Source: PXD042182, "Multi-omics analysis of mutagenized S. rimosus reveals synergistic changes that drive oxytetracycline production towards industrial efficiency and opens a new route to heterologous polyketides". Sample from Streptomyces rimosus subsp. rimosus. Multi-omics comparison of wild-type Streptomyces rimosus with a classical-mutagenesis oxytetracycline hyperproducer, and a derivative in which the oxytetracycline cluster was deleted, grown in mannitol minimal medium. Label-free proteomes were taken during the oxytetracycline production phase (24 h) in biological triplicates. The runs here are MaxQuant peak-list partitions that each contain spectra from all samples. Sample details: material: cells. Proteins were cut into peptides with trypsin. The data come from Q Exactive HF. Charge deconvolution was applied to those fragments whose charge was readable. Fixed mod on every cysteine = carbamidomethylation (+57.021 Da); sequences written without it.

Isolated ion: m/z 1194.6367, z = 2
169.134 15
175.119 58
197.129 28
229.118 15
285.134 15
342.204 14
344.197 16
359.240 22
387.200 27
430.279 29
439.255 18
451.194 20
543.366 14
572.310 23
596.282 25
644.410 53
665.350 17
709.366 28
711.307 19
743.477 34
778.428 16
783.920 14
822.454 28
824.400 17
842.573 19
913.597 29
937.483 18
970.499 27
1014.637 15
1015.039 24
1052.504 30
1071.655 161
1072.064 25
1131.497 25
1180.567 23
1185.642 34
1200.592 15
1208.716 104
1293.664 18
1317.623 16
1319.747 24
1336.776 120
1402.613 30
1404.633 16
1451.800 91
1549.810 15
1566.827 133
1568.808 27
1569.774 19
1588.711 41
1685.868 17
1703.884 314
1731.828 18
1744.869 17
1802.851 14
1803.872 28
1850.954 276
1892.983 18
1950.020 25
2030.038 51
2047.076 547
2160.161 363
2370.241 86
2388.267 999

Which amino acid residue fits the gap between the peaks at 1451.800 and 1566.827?
The peaks are 115.027 apart, matching aspartate (D) with residue mass 115.027.

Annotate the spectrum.
169.134 internal PV-CO | 175.119 y1 | 197.129 internal PV | 229.118 b2 | 285.134 internal FH | 342.204 b3 | 344.197 internal PVF | 359.240 y3 | 430.279 y4 | 439.255 b4 | 543.366 y5 | 596.282 internal PVFHD | 644.410 y6 | 711.307 internal PVFHDD | 743.477 y7 | 783.920 y15²⁺ | 822.454 b7 | 937.483 b8 | 1014.637 y10 | 1015.039 y19-H2O²⁺ | 1052.504 b9 | 1071.655 y11 | 1072.064 y20-NH3²⁺ | 1180.567 b10 | 1185.642 prec-H2O²⁺ | 1208.716 y12 | 1317.623 b11 | 1319.747 y13-NH3 | 1336.776 y13 | 1451.800 y14 | 1549.810 y15-NH3 | 1566.827 y15 | 1685.868 y16-H2O | 1703.884 y16 | 1744.869 b16 | 1850.954 y17 | 1950.020 y18 | 2030.038 b19 | 2047.076 y19 | 2160.161 y20 | 2388.267 prec

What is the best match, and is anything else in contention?
LDIPVFHDDQHGTAVVTLAALR
Probability: 0.99

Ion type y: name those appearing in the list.
y1, y3, y4, y5, y6, y7, y10, y11, y12, y13, y14, y15, y16, y17, y18, y19 and y20.

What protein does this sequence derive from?
NAD-dependent malic enzyme (SRIMR7_13035, A0ABY3YYS3), residues 183 to 204.

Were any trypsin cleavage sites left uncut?
It has none.